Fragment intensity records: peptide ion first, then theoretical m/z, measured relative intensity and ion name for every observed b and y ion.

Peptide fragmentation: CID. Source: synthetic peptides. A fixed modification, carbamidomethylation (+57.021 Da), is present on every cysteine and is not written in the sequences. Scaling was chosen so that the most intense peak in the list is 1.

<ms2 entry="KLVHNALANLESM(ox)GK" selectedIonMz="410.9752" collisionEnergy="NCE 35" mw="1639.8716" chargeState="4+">
<mz>147.113 171.131 176.088 198.124 204.134 219.604 221.803 242.186 259.497 283.176 284.126 296.682 321.191 340.668 351.170 358.885 388.742 397.689 401.900 424.261 434.215 438.202 467.238 478.314 481.283 489.750 537.825 567.244 582.290 592.357 602.346 663.394 680.328 700.354 747.890 847.515</mz>
<intensity>0.010 0.004 0.001 0.002 0.011 0.019 0.001 0.004 0.002 0.009 0.027 0.011 0.017 0.095 0.020 0.146 0.052 0.104 0.562 0.090 0.001 0.603 0.025 0.019 1.000 0.006 0.573 0.193 0.004 0.001 0.019 0.008 0.012 0.002 0.001 0.003</intensity>
<assignment>"y1+" "b3++" "y3++" "b5+++" "y2+" "y4++" "b6+++" "b2+" "b7+++" "b8+++" "y5++" "b5++" "b9+++" "y6++" "y3+" "b10+++" "b7++" "y7++" "b11+++" "b8++" "y12+++" "y4+" "y13+++" "b4+" "b9++" "y9++" "b10++" "y5+" "y11++" "b5+" "b11++" "b6+" "y6+" "y13++" "b14++" "b8+"</assignment>
</ms2>

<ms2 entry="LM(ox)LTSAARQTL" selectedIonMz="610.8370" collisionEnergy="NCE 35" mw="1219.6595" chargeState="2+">
<mz>233.150 261.127 330.195 361.208 374.211 424.235 430.737 475.258 480.777 494.766 517.309 545.290 554.295 562.291 588.346 633.328 659.383 704.365 746.416 847.463 860.466 960.547 988.524 1089.572 1107.583</mz>
<intensity>0.076 0.410 0.005 0.042 0.234 0.002 0.040 0.188 0.062 0.182 0.303 0.675 0.113 0.067 0.431 0.080 0.305 0.075 0.643 0.652 0.225 1.000 0.204 0.015 0.018</intensity>
<assignment>"y2+" "b2+" "y6++" "y3+" "b3+" "y8++" "b8++" "b4+" "y9++" "b9++" "y4+" "b10++" "y10++" "b5+" "y5+" "b6+" "y6+" "b7+" "y7+" "y8+" "b8+" "y9+" "b9+" "b10+" "y10+"</assignment>
</ms2>

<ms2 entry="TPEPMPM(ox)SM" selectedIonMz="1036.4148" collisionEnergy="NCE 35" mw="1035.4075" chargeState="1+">
<mz>328.150 384.126 425.203 481.179 556.244 612.219 653.296 709.272 800.332 838.314 887.364 935.367</mz>
<intensity>0.010 0.018 0.009 1.000 0.375 0.064 0.034 0.930 0.052 0.071 0.064 0.058</intensity>
<assignment>"b3+" "y3+" "b4+" "y4+" "b5+" "y5+" "b6+" "y6+" "b7+" "y7+" "b8+" "y8+"</assignment>
</ms2>

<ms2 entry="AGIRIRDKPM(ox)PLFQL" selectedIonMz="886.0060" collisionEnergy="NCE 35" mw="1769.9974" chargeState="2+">
<mz>260.160 391.735 398.251 407.229 495.278 504.309 511.335 520.313 577.827 617.366 626.353 630.842 667.436 682.895 687.384 756.429 764.401 765.435 782.463 820.459 821.977 850.487 861.454 910.558 989.549 1007.611 1104.576 1154.646 1251.699 1260.677 1364.783 1373.761 1511.852</mz>
<intensity>0.001 0.010 0.026 0.008 0.006 0.005 0.039 0.003 0.015 0.084 0.033 0.006 0.079 0.015 0.005 0.040 0.064 0.140 1.000 0.065 0.010 0.046 0.047 0.070 0.774 0.005 0.030 0.016 0.001 0.008 0.001 0.011 0.001</intensity>
<assignment>"y2+" "b7++" "b4+" "y3+" "y8++" "b9++" "b5+" "y4+" "b10++" "y5+" "b11++" "y10++" "b6+" "b12++" "y11++" "b13++" "y6+" "y12++" "b7+" "b14++" "y13++" "y14++" "y7+" "b8+" "y8+" "b9+" "y9+" "b10+" "b11+" "y10+" "b12+" "y11+" "b13+"</assignment>
</ms2>

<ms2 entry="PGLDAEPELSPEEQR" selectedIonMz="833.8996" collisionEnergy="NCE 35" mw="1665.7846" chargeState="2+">
<mz>268.166 303.178 383.193 432.220 454.230 494.241 542.767 561.263 583.272 607.288 658.315 680.325 700.320 745.348 785.373 809.368 858.432 922.452 987.474 1009.484 1084.527 1106.536 1213.570 1235.579 1284.607 1364.622 1399.634 1492.680 1512.718</mz>
<intensity>0.018 0.021 0.173 0.023 0.035 0.051 0.005 0.007 0.312 0.007 0.210 0.016 0.001 0.163 0.003 0.038 0.065 0.079 0.022 0.091 1.000 0.002 0.102 0.017 0.097 0.032 0.024 0.012 0.003</intensity>
<assignment>"b3+" "y2+" "b4+" "y3+" "b5+" "y8++" "y9++" "y4+" "b6+" "y10++" "y5+" "b7+" "y12++" "y6+" "y14++" "b8+" "y7+" "b9+" "y8+" "b10+" "y9+" "b11+" "y10+" "b12+" "y11+" "b13+" "y12+" "b14+" "y13+"</assignment>
</ms2>

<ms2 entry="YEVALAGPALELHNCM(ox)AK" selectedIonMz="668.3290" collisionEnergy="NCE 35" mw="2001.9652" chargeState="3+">
<mz>218.150 293.113 320.133 365.185 392.182 445.205 463.219 509.726 525.216 566.268 576.303 639.259 647.340 650.313 678.824 704.361 714.342 739.886 770.884 776.318 801.414 806.403 855.937 872.451 889.402 893.419 920.458 928.937 985.535 1018.444 1114.578 1131.529 1202.566 1227.662 1356.640</mz>
<intensity>0.002 0.272 0.001 0.009 0.133 0.012 0.106 0.008 0.009 0.019 0.164 0.018 0.533 0.312 0.771 0.060 0.869 0.005 0.453 0.024 0.010 0.664 1.000 0.269 0.025 0.006 0.045 0.035 0.001 0.014 0.005 0.004 0.004 0.001 0.001</intensity>
<assignment>"y2+" "b2+" "y5++" "y3+" "b3+" "y7++" "b4+" "y8++" "y4+" "y9++" "b5+" "y5+" "b6+" "y11++" "y12++" "b7+" "y13++" "b14++" "y14++" "y6+" "b8+" "y15++" "y16++" "b9+" "y7+" "b16++" "y17++" "b17++" "b10+" "y8+" "b11+" "y9+" "y10+" "b12+" "y12+"</assignment>
</ms2>

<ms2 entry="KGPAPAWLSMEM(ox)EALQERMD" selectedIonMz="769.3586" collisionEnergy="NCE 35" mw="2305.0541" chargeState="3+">
<mz>226.137 265.085 283.176 339.647 354.214 396.189 411.237 421.186 451.266 454.753 496.229 520.273 522.303 550.229 584.795 634.268 658.312 678.288 699.789 708.383 722.834 743.305 758.352 791.372 799.847 814.894 821.467 862.409 878.923 892.886 908.499 928.405 943.445 976.931 991.451 1012.450 1021.495 1039.539 1060.976 1087.016 1089.487 1138.487 1168.582 1267.529 1315.617 1444.660 1485.602 1515.697 1628.781</mz>
<intensity>0.009 0.049 0.008 0.015 0.027 0.006 0.015 0.108 0.010 0.026 0.021 0.012 0.036 0.245 0.027 0.088 0.131 0.277 0.043 0.058 0.137 0.141 0.190 0.135 0.019 0.348 0.081 0.100 0.409 0.025 0.067 0.021 0.325 0.041 0.082 0.034 1.000 0.017 0.013 0.164 0.028 0.005 0.013 0.002 0.004 0.009 0.005 0.002 0.008</intensity>
<assignment>"b5++" "y2+" "b3+" "y5++" "b4+" "y6++" "b8++" "y3+" "b5+" "b9++" "y8++" "b10++" "b6+" "y4+" "b11++" "y10++" "b12++" "y5+" "y11++" "b7+" "b13++" "y12++" "b14++" "y6+" "y13++" "b15++" "b8+" "y7+" "b16++" "y14++" "b9+" "y15++" "b17++" "y16++" "y8+" "y17++" "b18++" "b10+" "y18++" "b19++" "y19++" "y9+" "b11+" "y10+" "b12+" "b13+" "y12+" "b14+" "b15+"</assignment>
</ms2>

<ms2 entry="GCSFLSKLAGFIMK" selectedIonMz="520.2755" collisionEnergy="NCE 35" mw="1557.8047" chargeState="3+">
<mz>147.113 196.122 218.059 278.153 298.167 305.091 333.686 390.228 390.689 391.237 447.231 452.160 454.275 482.750 497.791 511.260 538.306 554.333 565.244 584.795 595.327 627.868 641.337 652.276 666.364 671.384 706.857 751.399 779.448 780.371 893.455 907.543 964.492 994.575 1021.514 1281.666</mz>
<intensity>0.001 0.001 0.059 0.009 0.004 0.014 0.016 0.034 0.034 0.020 0.070 0.013 0.035 0.117 0.125 0.081 0.025 0.074 0.021 0.008 0.209 0.178 0.014 0.015 0.148 1.000 0.010 0.004 0.048 0.040 0.016 0.002 0.003 0.001 0.001 0.001</intensity>
<assignment>"y1+" "y3++" "b2+" "y2+" "y5++" "b3+" "y6++" "y7++" "b7++" "y3+" "b8++" "b4+" "y8++" "b9++" "y9++" "b10++" "y4+" "y10++" "b5+" "b11++" "y5+" "y11++" "b12++" "b6+" "y6+" "y12++" "b13++" "y13++" "y7+" "b7+" "b8+" "y8+" "b9+" "y9+" "b10+" "b12+"</assignment>
</ms2>

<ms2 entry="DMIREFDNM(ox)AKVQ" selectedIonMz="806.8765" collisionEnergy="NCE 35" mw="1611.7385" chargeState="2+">
<mz>246.145 247.075 360.159 374.240 411.195 445.277 454.203 511.224 516.260 549.250 584.742 592.312 620.260 627.301 645.302 683.843 684.308 706.355 733.842 749.363 792.371 821.382 907.398 968.451 1021.441 1097.493 1168.476 1239.513 1253.594 1366.678 1367.608 1466.677 1497.719</mz>
<intensity>0.021 0.009 0.009 0.069 0.004 0.032 0.014 0.012 0.051 0.013 0.095 0.019 0.062 0.023 0.042 0.056 0.129 0.318 1.000 0.838 0.125 0.018 0.683 0.032 0.081 0.020 0.116 0.376 0.009 0.005 0.100 0.028 0.001</intensity>
<assignment>"y2+" "b2+" "b3+" "y3+" "y7++" "y4+" "b7++" "b8++" "b4+" "y9++" "b9++" "y5+" "b10++" "y10++" "b5+" "y11++" "b11++" "y6+" "b12++" "y12++" "b6+" "y7+" "b7+" "y8+" "b8+" "y9+" "b9+" "b10+" "y10+" "y11+" "b11+" "b12+" "y12+"</assignment>
</ms2>

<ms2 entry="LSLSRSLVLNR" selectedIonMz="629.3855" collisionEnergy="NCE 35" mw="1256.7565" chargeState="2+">
<mz>175.119 201.123 279.174 289.162 307.703 314.207 322.690 351.219 379.232 401.239 402.246 429.269 472.785 485.308 501.314 529.327 542.330 557.341 572.844 614.398 644.373 701.430 757.457 856.525 857.532 944.564 969.609 1057.648 1083.652 1144.680</mz>
<intensity>0.003 0.100 0.013 0.112 0.004 0.026 0.037 0.032 0.001 0.058 0.361 0.081 0.187 0.055 0.336 0.269 0.059 0.338 0.148 0.766 0.095 1.000 0.316 0.865 0.331 0.032 0.574 0.043 0.830 0.004</intensity>
<assignment>"y1+" "b2+" "b5++" "y2+" "y5++" "b3+" "b6++" "y6++" "b7++" "b4+" "y3+" "y7++" "y8++" "b9++" "y4+" "y9++" "b10++" "b5+" "y10++" "y5+" "b6+" "y6+" "b7+" "b8+" "y7+" "y8+" "b9+" "y9+" "b10+" "y10+"</assignment>
</ms2>